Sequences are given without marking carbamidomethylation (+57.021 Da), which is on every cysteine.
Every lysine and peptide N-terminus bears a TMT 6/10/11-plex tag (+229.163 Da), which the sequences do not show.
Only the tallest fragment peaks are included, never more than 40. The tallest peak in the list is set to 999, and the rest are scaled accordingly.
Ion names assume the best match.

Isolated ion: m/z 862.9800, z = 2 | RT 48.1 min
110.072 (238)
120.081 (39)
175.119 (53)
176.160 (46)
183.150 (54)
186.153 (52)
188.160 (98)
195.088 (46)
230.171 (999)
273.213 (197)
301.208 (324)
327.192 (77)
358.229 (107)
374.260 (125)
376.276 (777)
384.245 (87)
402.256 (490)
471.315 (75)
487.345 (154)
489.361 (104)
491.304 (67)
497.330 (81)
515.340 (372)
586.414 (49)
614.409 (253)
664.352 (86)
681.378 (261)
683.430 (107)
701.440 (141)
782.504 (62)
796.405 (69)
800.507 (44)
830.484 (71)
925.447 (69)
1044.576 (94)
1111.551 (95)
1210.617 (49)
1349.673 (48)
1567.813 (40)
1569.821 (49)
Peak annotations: 376.276 = y1+ +K, 491.304 = y2+ +D, 681.378 = y3+ +W[Trp->Kynurenin], 796.405 = y4+ +D, 925.447 = y5+ +E, 1111.551 = y7+ +SV, 1210.617 = y8+ +V, 301.208 = b1+ +A, 402.256 = b2+ +T, 515.340 = b3+ +I, 614.409 = b4+ +V, 701.440 = b5+ +S, 800.507 = b6+ +V, 1044.576 = b8+ +ED, 1349.673 = b10+ +W[Trp->Kynurenin]D, 664.352 = y3-NH3+, 384.245 = b2-H2O+, 497.330 = b3-H2O+, 683.430 = b5-H2O+, 782.504 = b6-H2O+, 273.213 = a1+, 374.260 = a2+, 487.345 = a3+, 586.414 = a4+, 230.171 = tag ion
Peptide matches: {"ATIVSVEDW[Trp->Kynurenin]DK": "90%"}
PTMs: oxidation to kynurenine on W9 | Formula: C71[13C]8H127N15[15N]2O25 | Theoretical neutral mass: 1723.9398 Da | Explained intensity: 82% | Backbone bonds with an ion: 10 of 10 | Source protein: E3 ubiquitin-protein ligase RNF123 (Rnf123, Q5XPI3) | Protein positions: 1293-1303 | Organism: Mus musculus | Observed mass: 1723.945 Da | Residues the ladder does not order: none

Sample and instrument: Source species: Mus musculus. Experimental condition: strain: C57BL/6 background; material: tibialis anterior muscle; health: mixed: healthy and Duchenne muscular dystrophy models; time: 80 weeks of age; multiplexed genotypes: wild type, mdx, mdx52 (3 mice each); fraction: IEF fraction 27. Enzyme used for proteolysis: trypsin. Data were collected with HCD fragmentation on Q Exactive.